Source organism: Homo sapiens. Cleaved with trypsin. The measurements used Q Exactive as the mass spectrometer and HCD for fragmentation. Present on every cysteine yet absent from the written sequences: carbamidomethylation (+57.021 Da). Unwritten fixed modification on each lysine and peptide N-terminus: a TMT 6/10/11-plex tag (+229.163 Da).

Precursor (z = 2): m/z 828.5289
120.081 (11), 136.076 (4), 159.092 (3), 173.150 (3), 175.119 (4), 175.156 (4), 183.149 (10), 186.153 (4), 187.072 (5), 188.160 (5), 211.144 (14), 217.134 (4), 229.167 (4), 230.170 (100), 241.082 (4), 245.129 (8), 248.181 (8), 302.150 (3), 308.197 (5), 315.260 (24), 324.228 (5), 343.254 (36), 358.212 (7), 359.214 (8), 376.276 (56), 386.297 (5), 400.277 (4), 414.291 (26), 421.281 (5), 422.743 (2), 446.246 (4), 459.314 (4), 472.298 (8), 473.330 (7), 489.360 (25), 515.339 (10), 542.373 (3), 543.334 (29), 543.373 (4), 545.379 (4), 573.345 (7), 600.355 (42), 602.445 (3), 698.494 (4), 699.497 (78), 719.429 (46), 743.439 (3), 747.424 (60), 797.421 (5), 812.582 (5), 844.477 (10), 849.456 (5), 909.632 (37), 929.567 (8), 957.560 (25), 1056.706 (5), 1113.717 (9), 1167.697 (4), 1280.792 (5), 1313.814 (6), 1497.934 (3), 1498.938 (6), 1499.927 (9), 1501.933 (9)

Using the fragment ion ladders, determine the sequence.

Precursor record: m/z 828.5289 | charge 2+ | neutral mass 1655.043 Da.

For the y series, read from the C-terminus and start from water plus a proton (19.018):
y1 376.276: +357.258 = K(+229.16)
y2 489.360: +113.084 = L/I
y3 602.445: +113.085 = L/I
y4 699.497: +97.052 = P
y5 812.582: +113.085 = L/I
y6 909.632: +97.050 = P
y7 1056.706: +147.074 = F
y8 1113.717: +57.011 = G
y10 1313.814: +200.097 = possibly A + E, or L/I + S, or T + V (order not shown)
From the final y ion to the whole peptide (MH+): 342.24 = L/I with the terminal +229.16

Series: b; read from: N-terminus; start: a proton (1.007):
b1 343.254: +342.247 = L/I with the terminal +229.16
b2 414.291: +71.037 = A
b3 543.334: +129.043 = E
b4 600.355: +57.021 = G
b5 747.424: +147.069 = F
b6 844.477: +97.053 = P
b7 957.560: +113.083 = L/I
b9 1167.697: +210.137 = possibly L/I + P (order not shown)
b10 1280.792: +113.095 = L/I
From the final b ion to the full peptide (MH+, water subtracted): 357.25 = K(+229.16)

Assigned peptide LAEGFPLPLLK, theoretical mass 1655.043 Da. The mass differences alone cannot distinguish L from I.

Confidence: 99%
Peaks accounted for: y1 +K (376.276); y2 +L (489.360); y3 +L (602.445); y4 +P (699.497); y5 +L (812.582); y6 +P (909.632); y7 +F (1056.706); y8 +G (1113.717); y10 +AE (1313.814); b1 +L (343.254); b2 +A (414.291); b3 +E (543.334); b4 +G (600.355); b5 +F (747.424); b6 +P (844.477); b7 +L (957.560); b9 +PL (1167.697); b10 +L (1280.792); a1 (315.260); a2 (386.297); a3 (515.339); a5 (719.429); a7 (929.567); internal-PL-CO (183.149); internal-EG (187.072); internal-PL (211.144); internal-FP-CO (217.134); internal-FP (245.129); internal-GFP (302.150); internal-PLP (308.197); internal-LPL (324.228); internal-FPL (358.212); internal-PLPL (421.281); imm(F) (120.081); tag ion (230.170)